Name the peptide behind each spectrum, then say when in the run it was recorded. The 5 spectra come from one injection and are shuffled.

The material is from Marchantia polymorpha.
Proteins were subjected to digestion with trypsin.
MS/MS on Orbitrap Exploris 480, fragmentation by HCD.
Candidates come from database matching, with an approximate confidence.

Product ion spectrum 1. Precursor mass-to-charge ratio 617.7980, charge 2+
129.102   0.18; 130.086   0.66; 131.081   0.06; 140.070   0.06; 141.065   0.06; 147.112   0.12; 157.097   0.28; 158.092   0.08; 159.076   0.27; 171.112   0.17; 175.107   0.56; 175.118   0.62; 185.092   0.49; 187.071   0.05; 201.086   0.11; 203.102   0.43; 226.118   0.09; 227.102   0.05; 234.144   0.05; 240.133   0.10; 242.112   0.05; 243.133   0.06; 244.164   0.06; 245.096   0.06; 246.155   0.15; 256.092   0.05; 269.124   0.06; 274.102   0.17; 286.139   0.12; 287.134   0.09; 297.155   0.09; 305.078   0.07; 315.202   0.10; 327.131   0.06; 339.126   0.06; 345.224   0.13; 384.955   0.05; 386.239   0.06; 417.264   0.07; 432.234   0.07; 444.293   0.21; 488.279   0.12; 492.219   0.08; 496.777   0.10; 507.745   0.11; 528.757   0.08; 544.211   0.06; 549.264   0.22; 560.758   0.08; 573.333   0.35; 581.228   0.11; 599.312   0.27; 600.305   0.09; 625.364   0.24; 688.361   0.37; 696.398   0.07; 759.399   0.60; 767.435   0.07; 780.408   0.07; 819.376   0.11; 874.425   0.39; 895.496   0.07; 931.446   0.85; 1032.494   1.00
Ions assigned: 175.118 is y1, 246.155 is y2, 345.224 is y3, 444.293 is y4, 573.333 is y5, 688.361 is y6, 759.399 is y7, 874.425 is y8, 931.446 is y9, 1032.494 is y10, 203.102 is b2, 158.092 is y1-NH3, 507.745 is y10-H2O(2+), 185.092 is b2-H2O, 286.139 is b3-H2O, 175.107 is a2, 131.081 is internal TG-CO, 141.065 is internal TG-H2O, 159.076 is internal TG, 171.112 is internal VA, 187.071 is internal DA, 256.092 is internal TGD-H2O, 274.102 is internal TGD
Suggested sequence: TTTGDADEVVAR
Estimated confidence: 99%
Recorded at 36.8 min

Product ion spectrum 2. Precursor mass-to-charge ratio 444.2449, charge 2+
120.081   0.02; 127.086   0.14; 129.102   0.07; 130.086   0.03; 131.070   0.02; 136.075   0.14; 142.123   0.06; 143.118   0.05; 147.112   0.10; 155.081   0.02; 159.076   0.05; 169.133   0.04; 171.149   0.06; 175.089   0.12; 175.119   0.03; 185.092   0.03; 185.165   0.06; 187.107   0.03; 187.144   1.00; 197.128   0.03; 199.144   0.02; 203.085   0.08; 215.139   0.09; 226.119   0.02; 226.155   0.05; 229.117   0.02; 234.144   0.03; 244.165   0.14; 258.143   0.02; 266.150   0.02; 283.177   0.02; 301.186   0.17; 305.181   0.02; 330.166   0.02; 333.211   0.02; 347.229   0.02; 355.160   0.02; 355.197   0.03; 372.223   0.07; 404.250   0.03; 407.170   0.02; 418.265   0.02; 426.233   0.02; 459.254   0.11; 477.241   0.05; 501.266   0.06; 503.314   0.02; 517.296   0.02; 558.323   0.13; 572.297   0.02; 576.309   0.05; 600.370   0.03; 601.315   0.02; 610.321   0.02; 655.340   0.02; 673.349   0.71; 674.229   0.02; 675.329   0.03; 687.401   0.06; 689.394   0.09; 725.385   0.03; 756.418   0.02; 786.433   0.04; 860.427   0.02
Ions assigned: 147.112 is y1, 244.165 is y2, 301.186 is y3, 372.223 is y4, 459.254 is y5, 558.323 is y6, 673.349 is y7, 786.433 is y8, 215.139 is b2, 330.166 is b3, 129.102 is y1-H2O, 130.086 is y1-NH3, 226.155 is y2-H2O, 283.177 is y3-H2O, 355.197 is y4-NH3, 655.340 is y7-H2O, 197.128 is b2-H2O, 187.144 is a2, 127.086 is internal GP-CO, 155.081 is internal GP, 159.076 is internal SA, 187.107 is internal VS, 226.119 is internal AGP, 229.117 is internal ID, 258.143 is internal VSA
Suggested sequence: TIDVSAGPK
Estimated confidence: 99%
Recorded at 35.7 min

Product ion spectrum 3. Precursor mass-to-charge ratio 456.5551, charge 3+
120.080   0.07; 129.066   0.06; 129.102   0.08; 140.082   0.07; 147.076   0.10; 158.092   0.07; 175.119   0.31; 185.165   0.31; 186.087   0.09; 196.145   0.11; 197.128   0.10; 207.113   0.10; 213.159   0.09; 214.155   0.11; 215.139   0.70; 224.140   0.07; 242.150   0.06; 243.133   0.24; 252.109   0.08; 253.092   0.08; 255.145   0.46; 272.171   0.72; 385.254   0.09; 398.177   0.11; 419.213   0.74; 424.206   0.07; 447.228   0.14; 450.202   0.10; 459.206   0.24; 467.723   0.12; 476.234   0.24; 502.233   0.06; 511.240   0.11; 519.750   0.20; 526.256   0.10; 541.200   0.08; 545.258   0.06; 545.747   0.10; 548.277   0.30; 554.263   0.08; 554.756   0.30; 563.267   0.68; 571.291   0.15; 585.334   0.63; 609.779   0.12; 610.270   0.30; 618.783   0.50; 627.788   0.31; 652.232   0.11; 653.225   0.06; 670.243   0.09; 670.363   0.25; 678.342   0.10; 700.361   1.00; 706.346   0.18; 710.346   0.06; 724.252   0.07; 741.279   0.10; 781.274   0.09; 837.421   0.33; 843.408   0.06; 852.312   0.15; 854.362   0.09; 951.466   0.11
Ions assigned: 175.119 is y1, 272.171 is y2, 385.254 is y3, 585.334 is y5, 700.361 is y6, 837.421 is y7, 419.213 is y7(2+), 951.466 is y8, 476.234 is y8(2+), 519.750 is y9(2+), 563.267 is y10(2+), 627.788 is y11(2+), 243.133 is b2, 158.092 is y1-NH3, 255.145 is y2-NH3, 467.723 is y8-NH3(2+), 511.240 is y9-NH3(2+), 554.263 is y10-H2O(2+), 554.756 is y10-NH3(2+), 618.783 is y11-H2O(2+), 215.139 is a2, 252.109 is internal NH, 253.092 is internal HD
Suggested sequence: IESSNHDEAIPR
Estimated confidence: 99%
Recorded at 29.1 min

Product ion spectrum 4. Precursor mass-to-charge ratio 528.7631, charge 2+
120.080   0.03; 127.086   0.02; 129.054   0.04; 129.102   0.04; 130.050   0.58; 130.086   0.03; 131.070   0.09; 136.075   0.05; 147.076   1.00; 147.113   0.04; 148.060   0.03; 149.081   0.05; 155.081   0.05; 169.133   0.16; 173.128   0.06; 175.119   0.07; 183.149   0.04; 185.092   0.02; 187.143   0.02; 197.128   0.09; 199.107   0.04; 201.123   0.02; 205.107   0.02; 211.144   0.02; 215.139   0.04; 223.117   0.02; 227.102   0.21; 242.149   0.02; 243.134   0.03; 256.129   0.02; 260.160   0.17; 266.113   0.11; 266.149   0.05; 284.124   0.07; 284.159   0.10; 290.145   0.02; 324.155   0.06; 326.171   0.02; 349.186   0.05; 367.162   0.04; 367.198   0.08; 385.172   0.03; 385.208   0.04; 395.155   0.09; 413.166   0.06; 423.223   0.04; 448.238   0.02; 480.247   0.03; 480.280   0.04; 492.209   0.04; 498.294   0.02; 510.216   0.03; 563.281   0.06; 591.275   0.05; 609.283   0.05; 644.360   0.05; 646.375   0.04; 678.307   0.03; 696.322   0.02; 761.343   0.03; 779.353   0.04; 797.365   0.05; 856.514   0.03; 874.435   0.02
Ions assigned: 147.076 is y1, 260.160 is y2, 448.238 is y4, 644.360 is y6, 284.124 is b3, 413.166 is b4, 510.216 is b5, 609.283 is b6, 696.322 is b7, 797.365 is b8, 130.050 is y1-NH3, 242.149 is y2-H2O, 243.134 is y2-NH3, 266.113 is b3-H2O, 395.155 is b4-H2O, 492.209 is b5-H2O, 591.275 is b6-H2O, 678.307 is b7-H2O, 779.353 is b8-H2O, 256.129 is a3, 385.172 is a4, 127.086 is internal GP-CO, 155.081 is internal GP, 169.133 is internal PV-CO, 187.143 is internal TL-CO, 197.128 is internal PV, 199.107 is internal PE-CO, 215.139 is internal TL, 227.102 is internal PE, 266.149 is internal PVS-H2O, 284.159 is internal PVS, 324.155 is internal PEP, 326.171 is internal EPV, 385.208 is internal PVST, 423.223 is internal PEPV, 498.294 is internal PVSTL
Suggested sequence: EGPEPVSTLQ
Estimated confidence: 98%
Recorded at 61.8 min

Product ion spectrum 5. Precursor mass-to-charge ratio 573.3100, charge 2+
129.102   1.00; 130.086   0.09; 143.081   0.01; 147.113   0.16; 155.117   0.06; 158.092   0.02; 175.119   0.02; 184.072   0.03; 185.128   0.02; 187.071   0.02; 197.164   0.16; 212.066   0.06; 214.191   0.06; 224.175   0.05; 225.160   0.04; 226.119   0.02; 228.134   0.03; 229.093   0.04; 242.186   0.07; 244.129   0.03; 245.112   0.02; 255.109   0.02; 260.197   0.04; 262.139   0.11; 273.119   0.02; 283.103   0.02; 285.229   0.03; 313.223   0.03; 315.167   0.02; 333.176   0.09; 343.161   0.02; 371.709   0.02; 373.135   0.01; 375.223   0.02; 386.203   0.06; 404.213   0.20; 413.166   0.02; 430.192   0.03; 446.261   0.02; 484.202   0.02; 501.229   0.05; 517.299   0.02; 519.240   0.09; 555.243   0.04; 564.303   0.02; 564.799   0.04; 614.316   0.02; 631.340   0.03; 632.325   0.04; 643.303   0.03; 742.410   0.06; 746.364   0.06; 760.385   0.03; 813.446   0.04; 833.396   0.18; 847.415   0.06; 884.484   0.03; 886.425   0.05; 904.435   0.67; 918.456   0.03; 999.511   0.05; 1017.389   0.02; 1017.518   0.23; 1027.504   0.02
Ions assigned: 147.113 is y1, 262.139 is y2, 333.176 is y3, 404.213 is y4, 519.240 is y5, 632.325 is y6, 746.364 is y7, 833.396 is y8, 904.435 is y9, 1017.518 is y10, 242.186 is b2, 313.223 is b3, 742.410 is b7, 371.709 is b7(2+), 813.446 is b8, 884.484 is b9, 999.511 is b10, 129.102 is y1-H2O, 130.086 is y1-NH3, 244.129 is y2-H2O, 245.112 is y2-NH3, 315.167 is y3-H2O, 386.203 is y4-H2O, 501.229 is y5-H2O, 614.316 is y6-H2O, 886.425 is y9-H2O, 224.175 is b2-H2O, 225.160 is b2-NH3, 214.191 is a2, 285.229 is a3, 564.303 is p-H2O(2+), 564.799 is p-NH3(2+), 143.081 is internal AA, 185.128 is internal IA, 187.071 is internal DA, 228.134 is internal NL, 255.109 is internal ASN-H2O, 273.119 is internal ASN, 343.161 is internal NLD, 373.135 is internal DAAD, 430.192 is internal SNLD
Suggested sequence: KIASNLDAADK
Estimated confidence: 99%
Recorded at 26.4 min